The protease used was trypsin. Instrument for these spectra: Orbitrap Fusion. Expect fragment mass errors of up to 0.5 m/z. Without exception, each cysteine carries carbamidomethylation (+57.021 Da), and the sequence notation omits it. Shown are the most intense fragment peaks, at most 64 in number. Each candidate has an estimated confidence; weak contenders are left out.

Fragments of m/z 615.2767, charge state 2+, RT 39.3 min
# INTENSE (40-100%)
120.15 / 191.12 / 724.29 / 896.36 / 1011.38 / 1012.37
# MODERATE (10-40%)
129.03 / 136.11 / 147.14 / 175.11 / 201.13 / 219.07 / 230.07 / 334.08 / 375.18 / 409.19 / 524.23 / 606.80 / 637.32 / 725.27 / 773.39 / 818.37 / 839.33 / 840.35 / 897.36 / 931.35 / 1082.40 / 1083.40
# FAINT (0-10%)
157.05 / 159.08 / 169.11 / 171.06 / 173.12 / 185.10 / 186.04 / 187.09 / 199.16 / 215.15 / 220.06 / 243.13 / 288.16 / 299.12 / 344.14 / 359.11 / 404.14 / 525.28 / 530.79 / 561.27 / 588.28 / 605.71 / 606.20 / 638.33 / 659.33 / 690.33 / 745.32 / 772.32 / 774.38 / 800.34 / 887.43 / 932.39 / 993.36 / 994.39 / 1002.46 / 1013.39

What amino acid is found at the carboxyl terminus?
Arginine [R].

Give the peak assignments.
{"y1-H2O": 157.05, "y1": 175.11, "a2": 191.12, "b2-H2O": 201.13, "b2": 219.07, "b3": 334.08, "y3": 409.19, "y4": 524.23, "y4 M+1": 525.28, "precursor-H2O 2+": 606.20, "y5": 637.32, "y5 M+1": 638.33, "y6": 724.29, "y6 M+1": 725.27, "y7": 839.33, "y7 M+1": 840.35, "y8": 896.36, "y8 M+1": 897.36, "y9-H2O": 993.36, "y9": 1011.38, "y9 M+1": 1012.37, "y10": 1082.40, "y10 M+1": 1083.40}

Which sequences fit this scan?
1) FADGDSIDSFR: secure, 99%

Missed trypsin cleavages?
None.

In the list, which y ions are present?
y1, y3, y4, y5, y6, y7, y8, y9 and y10.